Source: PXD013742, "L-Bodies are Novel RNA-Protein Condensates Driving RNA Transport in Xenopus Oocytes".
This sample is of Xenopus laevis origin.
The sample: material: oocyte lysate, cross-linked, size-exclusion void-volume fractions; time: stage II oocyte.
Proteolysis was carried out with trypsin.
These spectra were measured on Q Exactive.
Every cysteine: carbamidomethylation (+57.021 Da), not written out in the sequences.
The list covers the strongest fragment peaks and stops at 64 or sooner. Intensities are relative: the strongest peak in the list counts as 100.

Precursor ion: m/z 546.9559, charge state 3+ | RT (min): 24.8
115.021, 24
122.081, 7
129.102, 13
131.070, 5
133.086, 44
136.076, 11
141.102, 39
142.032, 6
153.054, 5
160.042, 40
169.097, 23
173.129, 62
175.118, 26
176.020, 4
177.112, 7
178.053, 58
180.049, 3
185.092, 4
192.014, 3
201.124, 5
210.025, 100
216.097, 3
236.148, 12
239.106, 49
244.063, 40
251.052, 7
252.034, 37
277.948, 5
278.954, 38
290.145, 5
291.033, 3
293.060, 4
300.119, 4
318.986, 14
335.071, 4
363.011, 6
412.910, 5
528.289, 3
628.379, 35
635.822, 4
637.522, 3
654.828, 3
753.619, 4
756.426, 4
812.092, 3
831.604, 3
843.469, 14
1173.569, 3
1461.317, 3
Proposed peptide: SLPAPDSQSQPLKDR (0.99)
Modifications: none
Monoisotopic mass: 1637.8373 Da
Precursor mass error: +5.2 ppm
Matched intensity: 20%
Bonds covered: 8 of 14
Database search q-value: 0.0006
Observed mass: 1637.846 Da
Residues the ladder does not order: S1-L2, P3-A4, D6-Q8, P11-K13
Identified fragments: 173.129 (a2); 175.118 (y1); 201.124 (b2); 290.145 (y2); 628.379 (y5); 635.822 (y11^2+); 756.426 (y6); 843.469 (y7); 1173.569 (y10)